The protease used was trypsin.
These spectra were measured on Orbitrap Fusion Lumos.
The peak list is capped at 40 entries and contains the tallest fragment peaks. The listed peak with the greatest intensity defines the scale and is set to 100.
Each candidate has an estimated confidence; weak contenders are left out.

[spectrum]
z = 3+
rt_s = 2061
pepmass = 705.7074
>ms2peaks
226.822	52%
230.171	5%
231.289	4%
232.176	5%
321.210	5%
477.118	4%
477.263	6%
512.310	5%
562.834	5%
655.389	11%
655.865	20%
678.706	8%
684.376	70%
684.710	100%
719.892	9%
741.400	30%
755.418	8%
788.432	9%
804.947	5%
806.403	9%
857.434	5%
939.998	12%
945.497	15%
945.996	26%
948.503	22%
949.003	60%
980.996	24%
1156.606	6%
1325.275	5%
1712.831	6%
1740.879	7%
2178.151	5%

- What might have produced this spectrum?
  [TMTpro]-GDK[TMTpro]NTADGAAVNAM[Oxidation]R
Probability correct: 99%

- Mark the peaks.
  477.263 b2
512.310 b4 2+
562.834 b5 2+
655.865 b7 2+
684.376 b8 2+
719.892 b9 2+
755.418 b10 2+
804.947 b11 2+
741.400 y8-CH4SO